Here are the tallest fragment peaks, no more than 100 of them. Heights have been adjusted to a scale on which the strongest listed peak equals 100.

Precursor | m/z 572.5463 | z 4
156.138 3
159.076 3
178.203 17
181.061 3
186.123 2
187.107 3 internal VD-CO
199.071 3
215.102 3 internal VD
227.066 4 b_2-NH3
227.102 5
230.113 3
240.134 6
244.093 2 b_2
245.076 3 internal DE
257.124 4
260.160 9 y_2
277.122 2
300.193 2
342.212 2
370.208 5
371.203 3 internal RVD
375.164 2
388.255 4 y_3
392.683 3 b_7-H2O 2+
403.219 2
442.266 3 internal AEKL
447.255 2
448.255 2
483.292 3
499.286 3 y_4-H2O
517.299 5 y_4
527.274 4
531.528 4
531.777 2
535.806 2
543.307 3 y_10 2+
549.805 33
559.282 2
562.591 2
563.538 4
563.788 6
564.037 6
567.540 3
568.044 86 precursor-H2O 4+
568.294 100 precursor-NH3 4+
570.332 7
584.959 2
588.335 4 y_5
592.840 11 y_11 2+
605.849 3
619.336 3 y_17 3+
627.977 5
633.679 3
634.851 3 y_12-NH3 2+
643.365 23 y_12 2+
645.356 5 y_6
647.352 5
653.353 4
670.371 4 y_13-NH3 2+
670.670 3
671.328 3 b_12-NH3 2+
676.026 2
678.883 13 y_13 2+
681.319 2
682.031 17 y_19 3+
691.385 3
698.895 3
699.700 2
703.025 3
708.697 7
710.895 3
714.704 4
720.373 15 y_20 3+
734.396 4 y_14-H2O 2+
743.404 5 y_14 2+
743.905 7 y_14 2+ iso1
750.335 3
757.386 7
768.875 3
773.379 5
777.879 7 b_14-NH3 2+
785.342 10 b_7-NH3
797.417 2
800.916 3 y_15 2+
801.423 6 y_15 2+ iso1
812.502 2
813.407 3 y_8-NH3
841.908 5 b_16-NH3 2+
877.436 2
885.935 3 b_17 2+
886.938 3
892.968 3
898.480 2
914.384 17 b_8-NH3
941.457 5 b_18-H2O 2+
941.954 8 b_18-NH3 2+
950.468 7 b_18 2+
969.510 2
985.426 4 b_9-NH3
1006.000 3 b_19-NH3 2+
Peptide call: QDSTRVDEATVRVNAGAEKLQ [0.99]
Molecular formula: C93H159N31O36
Error: -0.1 ppm
Cleavages seen: 14 of 20
Organism: Physcomitrium patens
Precursor neutral mass: 2286.156 Da
Order taken from the database: S3-T4, R5-V6, R12-A15, L20-Q21

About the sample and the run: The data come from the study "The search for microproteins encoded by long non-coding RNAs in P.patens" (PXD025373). Organism of origin: Physcomitrium patens. Sample details: material: gametophore; extract: endogenous peptides. The spectra come from peptides that were not subjected to protease digestion. MS instrument: Q Exactive HF | fragmentation: HCD.